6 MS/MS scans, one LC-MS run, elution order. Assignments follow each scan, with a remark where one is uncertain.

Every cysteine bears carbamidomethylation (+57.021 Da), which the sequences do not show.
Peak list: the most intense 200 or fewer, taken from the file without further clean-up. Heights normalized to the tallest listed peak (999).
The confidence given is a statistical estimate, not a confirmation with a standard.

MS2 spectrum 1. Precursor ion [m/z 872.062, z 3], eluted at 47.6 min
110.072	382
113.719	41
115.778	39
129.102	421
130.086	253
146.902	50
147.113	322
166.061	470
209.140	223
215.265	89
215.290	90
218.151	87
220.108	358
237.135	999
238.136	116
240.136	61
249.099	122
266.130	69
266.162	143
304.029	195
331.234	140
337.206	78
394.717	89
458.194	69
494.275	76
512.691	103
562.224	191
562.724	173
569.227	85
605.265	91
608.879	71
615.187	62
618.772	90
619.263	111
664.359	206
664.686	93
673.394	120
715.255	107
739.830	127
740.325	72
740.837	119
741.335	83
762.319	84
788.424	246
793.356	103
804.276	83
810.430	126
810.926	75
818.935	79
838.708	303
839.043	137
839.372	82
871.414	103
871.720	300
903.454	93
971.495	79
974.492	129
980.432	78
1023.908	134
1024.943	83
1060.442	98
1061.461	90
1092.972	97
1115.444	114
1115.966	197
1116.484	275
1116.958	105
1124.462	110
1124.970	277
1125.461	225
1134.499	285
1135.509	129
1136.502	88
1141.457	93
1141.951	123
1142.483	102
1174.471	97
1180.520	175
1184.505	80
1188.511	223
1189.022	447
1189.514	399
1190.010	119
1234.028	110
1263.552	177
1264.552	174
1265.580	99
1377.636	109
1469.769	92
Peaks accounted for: no assignments
ID: unidentified

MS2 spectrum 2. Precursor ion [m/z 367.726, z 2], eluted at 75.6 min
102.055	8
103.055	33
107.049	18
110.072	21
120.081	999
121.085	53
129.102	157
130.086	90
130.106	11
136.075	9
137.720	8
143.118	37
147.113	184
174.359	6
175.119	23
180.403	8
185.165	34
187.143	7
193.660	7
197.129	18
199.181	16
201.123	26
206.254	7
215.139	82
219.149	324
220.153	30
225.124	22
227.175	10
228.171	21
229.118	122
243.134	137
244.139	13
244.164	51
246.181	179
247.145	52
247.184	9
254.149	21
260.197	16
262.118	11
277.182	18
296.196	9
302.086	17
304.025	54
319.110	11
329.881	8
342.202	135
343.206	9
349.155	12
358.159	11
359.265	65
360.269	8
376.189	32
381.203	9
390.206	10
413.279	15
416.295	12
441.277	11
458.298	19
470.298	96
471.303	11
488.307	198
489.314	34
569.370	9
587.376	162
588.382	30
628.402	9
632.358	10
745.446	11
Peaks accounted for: no assignments
ID: unassigned

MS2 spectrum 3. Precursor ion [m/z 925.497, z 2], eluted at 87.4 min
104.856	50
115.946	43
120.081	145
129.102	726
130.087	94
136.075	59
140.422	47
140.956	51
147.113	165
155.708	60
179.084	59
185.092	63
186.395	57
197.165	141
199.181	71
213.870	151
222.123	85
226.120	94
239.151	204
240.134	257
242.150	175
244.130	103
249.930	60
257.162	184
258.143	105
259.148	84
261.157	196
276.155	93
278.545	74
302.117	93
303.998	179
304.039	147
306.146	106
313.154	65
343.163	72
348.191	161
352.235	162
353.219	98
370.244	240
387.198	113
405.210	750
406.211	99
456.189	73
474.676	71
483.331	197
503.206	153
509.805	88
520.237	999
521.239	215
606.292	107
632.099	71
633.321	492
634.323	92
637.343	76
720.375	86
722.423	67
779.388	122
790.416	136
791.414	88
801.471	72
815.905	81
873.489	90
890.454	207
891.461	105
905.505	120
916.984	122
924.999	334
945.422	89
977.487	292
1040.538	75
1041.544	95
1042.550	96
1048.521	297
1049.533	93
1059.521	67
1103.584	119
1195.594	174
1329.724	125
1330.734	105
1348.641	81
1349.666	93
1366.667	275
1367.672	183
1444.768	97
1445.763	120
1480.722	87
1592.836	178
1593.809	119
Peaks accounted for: no assignments
ID: not identified

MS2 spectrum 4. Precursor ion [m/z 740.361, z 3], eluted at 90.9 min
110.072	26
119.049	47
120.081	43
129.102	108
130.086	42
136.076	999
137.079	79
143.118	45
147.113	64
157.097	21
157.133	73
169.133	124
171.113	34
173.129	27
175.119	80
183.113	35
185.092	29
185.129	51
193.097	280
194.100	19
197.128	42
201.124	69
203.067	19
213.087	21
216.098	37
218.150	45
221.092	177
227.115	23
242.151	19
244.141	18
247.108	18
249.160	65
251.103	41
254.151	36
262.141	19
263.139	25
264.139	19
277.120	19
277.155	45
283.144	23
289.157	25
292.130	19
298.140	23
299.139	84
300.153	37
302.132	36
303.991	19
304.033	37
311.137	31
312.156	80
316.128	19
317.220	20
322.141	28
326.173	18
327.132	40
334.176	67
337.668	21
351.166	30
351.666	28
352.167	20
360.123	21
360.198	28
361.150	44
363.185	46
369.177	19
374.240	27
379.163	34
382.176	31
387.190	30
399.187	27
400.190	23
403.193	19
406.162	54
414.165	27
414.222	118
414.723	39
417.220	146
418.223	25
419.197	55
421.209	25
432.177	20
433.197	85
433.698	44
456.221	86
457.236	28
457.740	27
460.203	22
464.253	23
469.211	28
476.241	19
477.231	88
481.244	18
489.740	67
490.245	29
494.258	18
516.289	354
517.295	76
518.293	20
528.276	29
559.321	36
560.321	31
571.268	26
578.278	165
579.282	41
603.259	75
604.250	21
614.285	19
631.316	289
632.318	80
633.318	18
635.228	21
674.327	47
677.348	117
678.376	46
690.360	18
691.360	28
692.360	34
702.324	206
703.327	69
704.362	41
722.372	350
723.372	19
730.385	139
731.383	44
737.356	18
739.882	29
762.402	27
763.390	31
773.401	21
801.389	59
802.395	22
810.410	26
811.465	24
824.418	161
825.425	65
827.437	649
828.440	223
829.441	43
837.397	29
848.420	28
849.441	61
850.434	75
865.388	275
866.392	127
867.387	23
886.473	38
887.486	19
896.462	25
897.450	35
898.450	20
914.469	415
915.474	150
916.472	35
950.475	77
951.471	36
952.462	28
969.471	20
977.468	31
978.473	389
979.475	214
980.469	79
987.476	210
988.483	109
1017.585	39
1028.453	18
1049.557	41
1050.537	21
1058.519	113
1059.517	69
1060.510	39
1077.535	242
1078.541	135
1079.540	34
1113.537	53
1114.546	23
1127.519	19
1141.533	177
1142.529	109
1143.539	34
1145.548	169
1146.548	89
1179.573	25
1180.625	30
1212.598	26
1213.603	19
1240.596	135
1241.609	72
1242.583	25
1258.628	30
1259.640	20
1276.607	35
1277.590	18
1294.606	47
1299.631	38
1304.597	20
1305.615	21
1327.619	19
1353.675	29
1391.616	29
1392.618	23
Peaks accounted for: no assignments
ID: no confident match

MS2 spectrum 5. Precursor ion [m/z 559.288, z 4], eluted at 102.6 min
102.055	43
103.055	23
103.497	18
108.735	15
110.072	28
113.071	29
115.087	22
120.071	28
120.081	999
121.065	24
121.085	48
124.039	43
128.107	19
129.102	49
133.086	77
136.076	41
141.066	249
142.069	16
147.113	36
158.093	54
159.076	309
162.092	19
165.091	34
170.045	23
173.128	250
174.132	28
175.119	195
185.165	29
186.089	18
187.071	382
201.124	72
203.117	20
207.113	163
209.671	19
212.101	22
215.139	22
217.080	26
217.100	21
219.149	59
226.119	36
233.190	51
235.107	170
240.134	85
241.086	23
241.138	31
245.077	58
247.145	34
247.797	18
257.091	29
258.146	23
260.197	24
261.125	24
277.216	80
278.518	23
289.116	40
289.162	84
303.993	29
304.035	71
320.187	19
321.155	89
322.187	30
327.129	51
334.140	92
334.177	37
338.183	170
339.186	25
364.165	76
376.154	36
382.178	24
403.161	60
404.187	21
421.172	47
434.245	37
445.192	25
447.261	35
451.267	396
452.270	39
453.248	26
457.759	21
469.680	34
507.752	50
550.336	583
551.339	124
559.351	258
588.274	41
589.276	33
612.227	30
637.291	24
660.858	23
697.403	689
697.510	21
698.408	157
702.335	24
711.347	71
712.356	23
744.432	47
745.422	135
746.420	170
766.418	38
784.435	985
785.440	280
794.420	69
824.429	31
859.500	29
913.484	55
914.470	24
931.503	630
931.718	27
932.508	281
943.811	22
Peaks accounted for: no assignments
ID: no peptide assigned

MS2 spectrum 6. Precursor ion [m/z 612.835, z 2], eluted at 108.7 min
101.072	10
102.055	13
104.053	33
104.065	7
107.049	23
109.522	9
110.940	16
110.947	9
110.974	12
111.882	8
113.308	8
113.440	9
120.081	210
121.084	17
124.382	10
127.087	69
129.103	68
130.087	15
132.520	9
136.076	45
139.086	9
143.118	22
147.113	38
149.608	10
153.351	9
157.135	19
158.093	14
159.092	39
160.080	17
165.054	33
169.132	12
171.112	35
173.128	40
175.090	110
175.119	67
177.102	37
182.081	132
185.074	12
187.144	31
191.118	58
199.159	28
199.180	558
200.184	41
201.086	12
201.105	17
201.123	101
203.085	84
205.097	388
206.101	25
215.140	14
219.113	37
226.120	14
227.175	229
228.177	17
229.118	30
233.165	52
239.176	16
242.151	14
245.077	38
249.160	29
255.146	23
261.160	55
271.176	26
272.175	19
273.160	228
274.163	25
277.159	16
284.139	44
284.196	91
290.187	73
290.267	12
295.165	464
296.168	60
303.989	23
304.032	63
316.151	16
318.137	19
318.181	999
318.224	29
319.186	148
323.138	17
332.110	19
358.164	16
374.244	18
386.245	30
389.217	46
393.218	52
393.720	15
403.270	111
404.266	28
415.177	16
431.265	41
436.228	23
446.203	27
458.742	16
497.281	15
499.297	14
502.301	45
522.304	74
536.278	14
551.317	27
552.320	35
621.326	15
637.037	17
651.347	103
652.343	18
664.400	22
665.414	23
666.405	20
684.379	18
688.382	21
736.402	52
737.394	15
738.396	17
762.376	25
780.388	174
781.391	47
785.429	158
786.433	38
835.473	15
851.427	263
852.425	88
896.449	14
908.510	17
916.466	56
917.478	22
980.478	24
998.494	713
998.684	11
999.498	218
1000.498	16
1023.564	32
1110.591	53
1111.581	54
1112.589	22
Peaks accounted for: immonium E 102.06 | immonium F 120.08 | immonium F M+1 121.08 | y1-NH3 158.09 | y1 175.12 | a2 199.18 | a2 M+1 200.18 | b2 227.18 | b2 M+1 228.18 | y2-NH3 271.18 | b3 374.24 | y4 522.30 | y5 651.35 | y6-H2O 762.38 | y6 780.39 | y6 M+1 781.39 | y7 851.43 | y7 M+1 852.43 | y8-H2O 980.48 | y8 998.49 | y8 M+1 999.50 | y8 M+2 1000.50 | y9 1111.58 | y9 M+1 1112.59
ID: IIFAEESFLR (0.98)

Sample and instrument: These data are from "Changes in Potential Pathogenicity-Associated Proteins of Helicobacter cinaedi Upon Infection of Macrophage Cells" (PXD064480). Sample: Helicobacter cinaedi CCUG 18818 = ATCC BAA-847. Peptides were generated by digestion with trypsin. The experiment used Q Exactive HF as its mass spectrometer.